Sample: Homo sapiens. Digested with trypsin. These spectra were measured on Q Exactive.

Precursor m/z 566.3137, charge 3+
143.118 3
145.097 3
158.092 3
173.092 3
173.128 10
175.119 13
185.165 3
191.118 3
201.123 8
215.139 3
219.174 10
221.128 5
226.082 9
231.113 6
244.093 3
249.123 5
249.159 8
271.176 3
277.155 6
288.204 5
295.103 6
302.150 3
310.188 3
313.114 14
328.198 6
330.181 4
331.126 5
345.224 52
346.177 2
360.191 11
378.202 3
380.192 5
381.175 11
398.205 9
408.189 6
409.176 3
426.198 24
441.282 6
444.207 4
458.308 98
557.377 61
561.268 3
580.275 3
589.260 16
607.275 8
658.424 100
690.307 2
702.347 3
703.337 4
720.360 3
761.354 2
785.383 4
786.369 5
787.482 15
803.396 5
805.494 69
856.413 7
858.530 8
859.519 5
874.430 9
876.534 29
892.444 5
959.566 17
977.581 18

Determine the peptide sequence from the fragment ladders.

The precursor's neutral mass is 1695.919 Da, given m/z 566.3137 and charge 3+.

y ladder, read from the C-terminal end, beginning with water plus a proton (19.018):
y1 175.119: +156.101 = R
y2 288.204: +113.085 = L/I
y3 345.224: +57.020 = G
y4 458.308: +113.084 = L/I
y5 557.377: +99.069 = V
y6 658.424: +101.047 = T
y7 805.494: +147.070 = F
y8 876.534: +71.040 = A
y9 977.581: +101.047 = T
Delta mass, final y ion to intact peptide (MH+): 719.35 = a gap, not read here

Beginning at a proton (1.007), read the b ions from the N-terminus:
b2 244.093: +243.086 = maybe D + Q, or E + N, or G + W; order not shown
b3 331.126: +87.033 = S
b4 444.207: +113.081 = L/I
b5 607.275: +163.068 = Y
b6 720.360: +113.085 = L/I
b8 892.444: +172.084 = maybe A + T; order not shown

What the steps support is <gap 243.086>SLYLTAFTVLGLR; they leave the rest open. L is written for L/I.

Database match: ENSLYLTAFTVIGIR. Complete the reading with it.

The gap of 243.086 is EN, calculated 243.086.
The peptide's calculated mass is 1695.920 Da.

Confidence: 0.99
Fragment assignments:
  175.119 y1+
  288.204 y2+
  345.224 y3+
  458.308 y4+
  557.377 y5+
  658.424 y6+
  805.494 y7+
  876.534 y8+
  977.581 y9+
  244.093 b2+
  331.126 b3+
  444.207 b4+
  607.275 b5+
  720.360 b6+
  892.444 b8+
  158.092 y1-NH3+
  271.176 y2-NH3+
  328.198 y3-NH3+
  441.282 y4-NH3+
  787.482 y7-H2O+
  858.530 y8-H2O+
  959.566 y9-H2O+
  226.082 b2-H2O+
  313.114 b3-H2O+
  426.198 b4-H2O+
  589.260 b5-H2O+
  702.347 b6-H2O+
  703.337 b6-NH3+
  803.396 b7-H2O+
  874.430 b8-H2O+
  145.097 internal TA-CO
  173.092 internal TA
  173.128 internal SL-CO
  201.123 internal SL
  215.139 internal LT
  221.128 internal FT-CO
  231.113 internal FT-H2O
  249.123 internal FT
  249.159 internal LY-CO
  277.155 internal LY
  360.191 internal YLT-H2O
  378.202 internal YLT